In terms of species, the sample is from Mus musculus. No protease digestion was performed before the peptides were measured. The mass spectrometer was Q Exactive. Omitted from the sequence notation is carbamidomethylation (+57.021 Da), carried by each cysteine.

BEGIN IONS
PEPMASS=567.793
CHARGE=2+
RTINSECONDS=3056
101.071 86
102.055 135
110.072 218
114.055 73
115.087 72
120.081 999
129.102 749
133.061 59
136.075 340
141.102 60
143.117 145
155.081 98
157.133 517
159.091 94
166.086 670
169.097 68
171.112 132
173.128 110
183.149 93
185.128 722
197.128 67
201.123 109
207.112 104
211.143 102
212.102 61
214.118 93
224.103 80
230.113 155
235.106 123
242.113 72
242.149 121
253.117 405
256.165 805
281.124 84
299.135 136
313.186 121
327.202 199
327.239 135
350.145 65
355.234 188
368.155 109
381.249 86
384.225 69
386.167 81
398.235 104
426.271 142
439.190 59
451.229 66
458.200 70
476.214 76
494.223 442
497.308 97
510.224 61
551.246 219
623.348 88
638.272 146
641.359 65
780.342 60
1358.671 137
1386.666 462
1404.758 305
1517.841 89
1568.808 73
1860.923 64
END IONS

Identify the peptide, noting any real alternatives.
ALAVAASGPGSSF, 99%

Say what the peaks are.
166.086 y1, 253.117 y2, 494.223 y5, 551.246 y6, 638.272 y7, 185.128 b2, 256.165 b3, 355.234 b4, 426.271 b5, 497.308 b6, 641.359 b8, 235.106 y2-H2O, 476.214 y5-H2O, 623.348 b8-H2O, 157.133 a2, 327.239 a4, 143.117 internal-AV-CO, 155.081 internal-GP, 171.112 internal-AV, 212.102 internal-GPG, 224.103 internal-SGP-H2O, 230.113 internal-AAS, 242.113 internal-SGP, 242.149 internal-AVA, 299.135 internal-SGPG, 313.186 internal-AVAA, 120.081 imm(F)

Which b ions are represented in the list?
b2, b3, b4, b5, b6 and b8.